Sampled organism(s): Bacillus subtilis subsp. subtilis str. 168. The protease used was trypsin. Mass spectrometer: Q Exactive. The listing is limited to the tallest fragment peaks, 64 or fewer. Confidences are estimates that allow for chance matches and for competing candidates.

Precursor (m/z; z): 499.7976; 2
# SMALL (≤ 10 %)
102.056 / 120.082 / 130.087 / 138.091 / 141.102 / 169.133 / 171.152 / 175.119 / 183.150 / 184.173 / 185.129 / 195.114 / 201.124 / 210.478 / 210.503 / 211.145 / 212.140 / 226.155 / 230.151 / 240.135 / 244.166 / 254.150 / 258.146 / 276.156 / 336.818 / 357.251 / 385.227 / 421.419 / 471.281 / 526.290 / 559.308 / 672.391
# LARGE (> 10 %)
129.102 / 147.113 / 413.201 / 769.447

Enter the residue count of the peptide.
A total of 9 residues.

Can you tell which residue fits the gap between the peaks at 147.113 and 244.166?
The gap is 97.053, which matches proline (P), residue mass 97.053.

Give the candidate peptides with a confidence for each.
TKPISDLPK (very high, 99%)

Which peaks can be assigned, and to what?
y1-H2O+ 129.102, y1-NH3+ 130.087, y1+ 147.113, b2-H2O+ 212.140, y2-H2O+ 226.155, b2+ 230.151, y2+ 244.166, y3+ 357.251, y7++ 385.227, int(PISD) 413.201, int(PISDL) 526.290, y5+ 559.308, y6+ 672.391, y7+ 769.447

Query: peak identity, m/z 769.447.
m/z: 769.447 | Ion: y7+ | Description: the last 7 residues (PISDLPK), charge 1+

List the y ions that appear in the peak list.
y1, y2, y3, y5, y6 and y7.

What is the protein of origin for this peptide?
DNA methyltransferase A (dnmA, O31504), residues 606 to 614.

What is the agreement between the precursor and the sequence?
Referenced to the computed m/z of 499.7977, the error is -0.1 ppm.